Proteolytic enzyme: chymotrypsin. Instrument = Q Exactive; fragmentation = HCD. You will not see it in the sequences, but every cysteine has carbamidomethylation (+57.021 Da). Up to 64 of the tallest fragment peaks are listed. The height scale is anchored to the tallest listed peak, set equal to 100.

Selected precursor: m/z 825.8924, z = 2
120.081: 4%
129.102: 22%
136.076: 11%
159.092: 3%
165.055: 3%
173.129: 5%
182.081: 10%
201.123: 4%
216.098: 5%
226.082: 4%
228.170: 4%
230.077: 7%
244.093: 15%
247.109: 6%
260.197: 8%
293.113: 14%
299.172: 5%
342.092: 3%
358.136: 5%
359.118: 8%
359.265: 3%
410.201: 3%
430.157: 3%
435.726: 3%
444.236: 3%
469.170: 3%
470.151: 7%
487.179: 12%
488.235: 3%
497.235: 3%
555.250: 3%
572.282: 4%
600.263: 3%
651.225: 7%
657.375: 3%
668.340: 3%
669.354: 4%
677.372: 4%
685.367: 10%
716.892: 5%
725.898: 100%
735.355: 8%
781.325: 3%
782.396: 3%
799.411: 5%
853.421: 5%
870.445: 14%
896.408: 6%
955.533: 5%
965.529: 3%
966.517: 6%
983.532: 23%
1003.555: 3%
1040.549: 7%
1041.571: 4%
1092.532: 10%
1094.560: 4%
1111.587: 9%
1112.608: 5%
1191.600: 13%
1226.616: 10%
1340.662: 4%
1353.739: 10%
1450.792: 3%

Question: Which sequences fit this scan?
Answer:
#1 KWEQINALGADNEY, 0.99

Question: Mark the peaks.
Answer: [(182.081, "y1"), (572.282, "b4"), (685.367, "b5"), (799.411, "b6"), (870.445, "b7"), (435.726, "b7²⁺"), (983.532, "b8"), (1040.549, "b9"), (1111.587, "b10"), (1226.616, "b11"), (1340.662, "b12"), (735.355, "b13²⁺"), (293.113, "y2-H2O"), (651.225, "y6-NH3"), (555.250, "b4-NH3"), (668.340, "b5-NH3"), (853.421, "b7-NH3"), (965.529, "b8-H2O"), (1094.560, "b10-NH3"), (657.375, "a5"), (955.533, "a8"), (244.093, "internal GAD"), (299.172, "internal INA"), (358.136, "internal GADN"), (359.118, "internal DNE"), (430.157, "internal ADNE"), (136.076, "immonium Y"), (159.092, "immonium W")]